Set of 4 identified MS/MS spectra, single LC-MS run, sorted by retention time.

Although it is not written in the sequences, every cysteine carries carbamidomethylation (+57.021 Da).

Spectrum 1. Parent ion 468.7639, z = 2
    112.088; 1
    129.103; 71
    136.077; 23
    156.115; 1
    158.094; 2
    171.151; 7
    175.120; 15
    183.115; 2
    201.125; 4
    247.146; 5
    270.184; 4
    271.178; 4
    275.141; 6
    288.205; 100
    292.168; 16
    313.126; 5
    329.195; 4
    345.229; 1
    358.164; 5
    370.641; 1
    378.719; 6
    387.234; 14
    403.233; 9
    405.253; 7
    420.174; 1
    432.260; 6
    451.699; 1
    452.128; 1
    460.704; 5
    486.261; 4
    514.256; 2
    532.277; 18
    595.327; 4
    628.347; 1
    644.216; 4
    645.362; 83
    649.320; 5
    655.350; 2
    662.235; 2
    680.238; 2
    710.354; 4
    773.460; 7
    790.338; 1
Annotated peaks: y2 (288.205), y5 (645.362), imm(Y) (136.077), y4 (532.277), b2 (292.168), y1 (175.120), y6^2+ (387.234), y3 (403.233), b3 (405.253), y6 (773.460), y6-NH3^2+ (378.719), b2-NH3 (275.141), b5 (649.320), internal IEN[Deamidated] (358.164), internal KIEN[Deamidated] (486.261), y2-NH3 (271.178), y1-NH3 (158.094), imm(R-NH3) (112.088)
Candidates:
1. YKIEN[Deamidated]IR | 0.99
Precursor error: +6.0 ppm
Organism: Homo sapiens

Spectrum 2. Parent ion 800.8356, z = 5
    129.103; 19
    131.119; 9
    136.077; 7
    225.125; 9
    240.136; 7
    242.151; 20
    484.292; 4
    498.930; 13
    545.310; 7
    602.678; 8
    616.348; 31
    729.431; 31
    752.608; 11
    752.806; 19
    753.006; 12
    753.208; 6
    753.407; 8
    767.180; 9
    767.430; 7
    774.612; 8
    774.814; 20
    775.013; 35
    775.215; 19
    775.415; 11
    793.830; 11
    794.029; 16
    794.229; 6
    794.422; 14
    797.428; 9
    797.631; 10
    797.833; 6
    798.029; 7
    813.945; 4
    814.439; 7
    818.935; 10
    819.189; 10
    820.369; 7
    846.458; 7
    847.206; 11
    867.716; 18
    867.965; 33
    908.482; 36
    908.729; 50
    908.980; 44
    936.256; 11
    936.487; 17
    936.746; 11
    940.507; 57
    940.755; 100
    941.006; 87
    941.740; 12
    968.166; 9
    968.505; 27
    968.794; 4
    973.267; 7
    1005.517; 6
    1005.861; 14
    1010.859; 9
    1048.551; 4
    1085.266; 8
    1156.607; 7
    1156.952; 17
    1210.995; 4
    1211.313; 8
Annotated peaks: b23^3+ (908.482), y5 (616.348), y6 (729.431), b2 (242.151), y31^5+ M+1 (752.806), b25^3+ (1005.861), y31^5+ M+2 (753.006), y31^5+ (752.608), prec-NH3^5+ M+1 (797.631), prec-NH3^5+ (797.428), b2-NH3 (225.125), y14^3+ (602.678), y29^3+ (1156.607), prec-NH3^5+ M+3 (798.029), y4 (545.310), imm(Y) (136.077), y31^5+ M+3 (753.208), prec-NH3^5+ M+2 (797.833), y8-H2O^2+ (484.292), y30^3+ (1210.995), b9 (1048.551)
Candidates:
1. IQKYSEGEIRFNLMAIVSDRKMIYEQKIAELQR | 0.90
Precursor error: +8.5 ppm
Organism: Homo sapiens

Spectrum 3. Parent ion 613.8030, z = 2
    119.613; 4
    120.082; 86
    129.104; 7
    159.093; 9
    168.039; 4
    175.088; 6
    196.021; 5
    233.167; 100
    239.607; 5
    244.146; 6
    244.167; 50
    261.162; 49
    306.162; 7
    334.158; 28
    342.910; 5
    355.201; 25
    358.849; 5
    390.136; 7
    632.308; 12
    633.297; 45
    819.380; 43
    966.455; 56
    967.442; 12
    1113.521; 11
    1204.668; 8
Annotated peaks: a2 (233.167), imm(F) (120.082), y7 (966.455), y2 (244.167), b2 (261.162), y5 (633.297), y6 (819.380), internal FW (334.158), y3-H2O (355.201), y8 (1113.521), imm(W) (159.093), internal FW-CO (306.162), y1-H2O (129.104), internal MQ[Deamidated]E (390.136)
Candidates:
1. LFFWMQ[Deamidated]EPK | 0.99
Precursor error: +5.9 ppm
Organism: Homo sapiens

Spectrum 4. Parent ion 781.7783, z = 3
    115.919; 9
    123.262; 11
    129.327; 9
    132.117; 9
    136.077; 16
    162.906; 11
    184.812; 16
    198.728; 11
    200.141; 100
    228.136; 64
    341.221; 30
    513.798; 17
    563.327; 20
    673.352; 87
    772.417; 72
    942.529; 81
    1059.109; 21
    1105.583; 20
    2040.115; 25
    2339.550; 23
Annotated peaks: a2 (200.141), y6 (673.352), y9 (942.529), y7 (772.417), b2 (228.136), b3 (341.221), b10^2+ (563.327), y10 (1105.583), b9^2+ (513.798), imm(Y) (136.077)
Candidates:
1. NIILGKSHYVLYGLVAAMQPR | 0.90
Precursor error: +8.4 ppm
Organism: Homo sapiens

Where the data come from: This one is from Homo sapiens. Peptides were generated by digestion with trypsin. The fragments were produced by HCD.